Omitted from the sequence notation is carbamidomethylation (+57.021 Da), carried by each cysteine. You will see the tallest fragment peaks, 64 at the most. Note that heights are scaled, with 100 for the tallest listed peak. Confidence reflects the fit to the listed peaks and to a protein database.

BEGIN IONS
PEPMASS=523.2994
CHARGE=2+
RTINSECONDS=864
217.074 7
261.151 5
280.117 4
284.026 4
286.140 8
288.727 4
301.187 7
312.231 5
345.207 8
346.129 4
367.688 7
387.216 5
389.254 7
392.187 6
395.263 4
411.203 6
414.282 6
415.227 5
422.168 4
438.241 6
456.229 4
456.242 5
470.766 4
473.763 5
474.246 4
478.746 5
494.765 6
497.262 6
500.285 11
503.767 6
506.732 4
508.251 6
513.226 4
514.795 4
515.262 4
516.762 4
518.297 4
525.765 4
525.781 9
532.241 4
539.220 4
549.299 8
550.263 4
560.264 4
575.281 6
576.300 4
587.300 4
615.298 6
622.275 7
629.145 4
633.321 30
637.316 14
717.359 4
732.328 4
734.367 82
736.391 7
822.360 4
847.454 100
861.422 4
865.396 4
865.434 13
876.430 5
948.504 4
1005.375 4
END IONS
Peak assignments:
y3+: 261.151
b3+: 312.231
y7++: 367.688
y4+: 389.254
b4-H2O+: 395.263
y8-H2O++: 415.227
y9++: 473.763
y5-H2O+: 500.285
y5+: 518.297
y6+: 633.321
y7+: 734.367
y8+: 847.454
Candidates, best first:
  VVITDEKGGK - 0.99
Modified residues: none; Precursor mass error: +2.6 ppm; Intensity explained: 49%; Cleavages seen: 7 of 9; Species: Caulobacter vibrioides; Observed mass: 1044.584 Da

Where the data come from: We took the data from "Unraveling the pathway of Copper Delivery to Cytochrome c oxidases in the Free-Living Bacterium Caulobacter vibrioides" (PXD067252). Sample source (organism): Caulobacter vibrioides NA1000. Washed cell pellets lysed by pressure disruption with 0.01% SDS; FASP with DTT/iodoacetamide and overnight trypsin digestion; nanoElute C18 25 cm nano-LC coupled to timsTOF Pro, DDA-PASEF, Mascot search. The sample: strain: NA1000; material: whole cells. Digestion was done with trypsin. Mass spectrometer: timsTOF Pro.